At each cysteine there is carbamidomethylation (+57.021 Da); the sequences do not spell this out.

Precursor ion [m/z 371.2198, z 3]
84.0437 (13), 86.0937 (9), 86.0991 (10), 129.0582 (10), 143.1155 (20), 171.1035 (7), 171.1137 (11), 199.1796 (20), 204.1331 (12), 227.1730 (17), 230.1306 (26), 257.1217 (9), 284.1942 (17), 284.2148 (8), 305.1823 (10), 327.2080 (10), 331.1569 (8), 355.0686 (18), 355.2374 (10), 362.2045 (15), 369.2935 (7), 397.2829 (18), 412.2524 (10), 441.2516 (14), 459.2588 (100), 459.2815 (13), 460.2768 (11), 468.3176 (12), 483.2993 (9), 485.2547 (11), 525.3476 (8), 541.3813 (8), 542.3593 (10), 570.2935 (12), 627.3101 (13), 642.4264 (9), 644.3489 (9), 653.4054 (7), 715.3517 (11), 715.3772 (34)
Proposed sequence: AVLIAGQPGTGK
Conf.: 0.99
Formula: C49H86N14O15 | Precursor mass error: -1.9 ppm | Explained intensity: 64% | Bonds covered: 9 of 11 | From protein: RuvB-like 2 (RUVBL2, Q9Y230) | Species: Homo sapiens | Observed mass: 1110.638 Da | Residues the ladder does not order: A1-V2, G11-K12
Fragment matches: 84.04: imm Q-NH3 | 86.10: imm L/I | 143.12: a2 | 171.11: b2 | 204.13: y2 | 230.13: y5^2 | 284.19: b3 | 305.18: y3 | 355.24: internal-LIAG | 362.20: y4 | 397.28: b4 | 441.25: y5-H2O | 459.26: y5 | 468.32: b5 | 525.35: b6 | 570.29: y6-NH3 | 627.31: y7-NH3 | 644.35: y7 | 653.41: b7 | 715.38: y8

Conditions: The analysed material came from Homo sapiens. Proteolytic enzyme: trypsin. Measured on TripleTOF 5600.